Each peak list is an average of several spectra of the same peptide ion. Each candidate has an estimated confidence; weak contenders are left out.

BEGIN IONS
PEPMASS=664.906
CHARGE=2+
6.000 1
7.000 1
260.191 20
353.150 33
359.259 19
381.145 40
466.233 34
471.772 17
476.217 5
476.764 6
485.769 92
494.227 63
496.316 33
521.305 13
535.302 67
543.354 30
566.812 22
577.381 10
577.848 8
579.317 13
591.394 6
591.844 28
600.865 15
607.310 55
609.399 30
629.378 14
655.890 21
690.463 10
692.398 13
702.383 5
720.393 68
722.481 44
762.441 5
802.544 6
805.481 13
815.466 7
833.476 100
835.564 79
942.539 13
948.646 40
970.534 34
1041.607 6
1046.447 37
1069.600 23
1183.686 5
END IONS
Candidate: AGDHLLLLHVIK (0.99)
PTMs: none; Theoretical neutral mass: 1327.7976 Da; Bond coverage: 11 of 11; Residues the ladder does not order: none
Identified fragments: 260.191 y2, 359.259 y3, 496.316 y4, 609.399 y5, 722.481 y6, 835.564 y7, 948.646 y8, 543.354 y9++, 600.865 y10++, 629.378 y11++, 381.145 b4, 494.227 b5, 607.310 b6, 720.393 b7, 833.476 b8, 970.534 b9, 485.769 b9++, 1069.600 b10, 535.302 b10++, 591.844 b11++, 476.217 b5-H2O, 702.383 b7-H2O, 815.466 b8-H2O, 476.764 b9-H2O++, 353.150 a4, 466.233 a5, 579.317 a6, 692.398 a7, 805.481 a8, 942.539 a9, 1041.607 a10, 655.890 p-H2O++

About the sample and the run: The sample was obtained from Zea mays. Fragmentation: CID.